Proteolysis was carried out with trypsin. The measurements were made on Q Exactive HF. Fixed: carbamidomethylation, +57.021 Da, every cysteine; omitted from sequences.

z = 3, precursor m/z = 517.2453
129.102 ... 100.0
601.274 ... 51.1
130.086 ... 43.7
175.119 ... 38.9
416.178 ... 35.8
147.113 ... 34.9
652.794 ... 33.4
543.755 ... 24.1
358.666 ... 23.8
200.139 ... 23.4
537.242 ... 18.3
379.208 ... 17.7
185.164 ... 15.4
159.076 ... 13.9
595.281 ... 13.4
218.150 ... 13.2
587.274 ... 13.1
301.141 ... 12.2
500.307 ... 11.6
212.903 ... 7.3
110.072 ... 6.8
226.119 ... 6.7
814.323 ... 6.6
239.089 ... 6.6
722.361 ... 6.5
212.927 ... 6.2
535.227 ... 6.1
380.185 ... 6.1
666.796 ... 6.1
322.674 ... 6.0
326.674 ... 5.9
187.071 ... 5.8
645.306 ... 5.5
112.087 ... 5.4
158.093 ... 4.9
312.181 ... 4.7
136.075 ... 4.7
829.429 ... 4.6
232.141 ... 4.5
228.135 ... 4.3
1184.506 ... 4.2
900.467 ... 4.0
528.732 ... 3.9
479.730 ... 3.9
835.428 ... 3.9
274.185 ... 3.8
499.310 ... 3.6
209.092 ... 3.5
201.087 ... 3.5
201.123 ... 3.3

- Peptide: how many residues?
  Peptide length = 14 residues.

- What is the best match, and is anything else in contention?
  1. DAGRRCDLEAGMAK [confident, 99%]

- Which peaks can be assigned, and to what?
  y1-H2O (129.102) | b11++ (601.274) | y1-NH3 (130.086) | b7++ (416.178) | y1 (147.113) | b6++ (358.666) | y2-H2O (200.139) | b9++ (537.242) | a2 (159.076) | y2 (218.150) | b7-NH3 (814.323) | b12++ (666.796) | b2 (187.071) | y11-NH3++ (645.306) | imm. R-NH3 (112.087) | b11-NH3 (1184.506) | b9-NH3++ (528.732) | y2-NH3 (201.123)

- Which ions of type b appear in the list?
  b2, b6, b7, b9, b11 and b12.

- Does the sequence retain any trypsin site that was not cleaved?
  The sequence shows 2: after R4 and R5.

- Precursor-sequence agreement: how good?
  Calculated m/z 517.2452 implies an error of +0.2 ppm.